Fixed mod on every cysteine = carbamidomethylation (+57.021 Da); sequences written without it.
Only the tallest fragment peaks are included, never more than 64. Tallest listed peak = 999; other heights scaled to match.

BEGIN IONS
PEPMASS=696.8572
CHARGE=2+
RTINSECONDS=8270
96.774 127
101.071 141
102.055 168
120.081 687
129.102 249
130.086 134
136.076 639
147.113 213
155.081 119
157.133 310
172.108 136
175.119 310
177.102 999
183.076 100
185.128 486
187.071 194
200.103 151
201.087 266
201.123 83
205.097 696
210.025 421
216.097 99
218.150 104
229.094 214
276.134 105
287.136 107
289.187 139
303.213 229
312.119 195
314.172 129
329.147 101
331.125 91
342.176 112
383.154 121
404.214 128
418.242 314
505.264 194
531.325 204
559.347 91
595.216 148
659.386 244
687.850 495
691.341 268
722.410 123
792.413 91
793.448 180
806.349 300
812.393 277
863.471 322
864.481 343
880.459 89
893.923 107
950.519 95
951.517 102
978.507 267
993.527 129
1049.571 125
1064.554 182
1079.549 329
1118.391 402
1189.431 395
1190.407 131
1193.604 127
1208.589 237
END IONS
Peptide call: QAEAEAAYGELLK (0.99)
Error: +4.7 ppm; Measured neutral mass: 1391.700 Da
Peak assignments:
a1 101.071
imm. E 102.055
y1-H2O 129.102
y1-NH3 130.086
imm. Y 136.076
y1 147.113
a2 172.108
b2-NH3 183.076
b2 200.103
b3-NH3 312.119
b3 329.147
b4-NH3 383.154
y5 559.347
precursor-H2O^2 687.850
y6 722.410
y7 793.448
y8 864.481
y9 993.527
y10 1064.554
y11 1193.604

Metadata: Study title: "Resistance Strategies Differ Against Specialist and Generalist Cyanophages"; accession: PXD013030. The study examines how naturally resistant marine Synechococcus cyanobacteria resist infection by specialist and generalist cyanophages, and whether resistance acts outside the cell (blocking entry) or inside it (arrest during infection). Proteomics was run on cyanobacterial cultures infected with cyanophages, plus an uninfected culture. Sample conditions: organism: Synechococcus; treatment: cyanophage infection. Enzyme: trypsin. Measured on Q Exactive (HCD).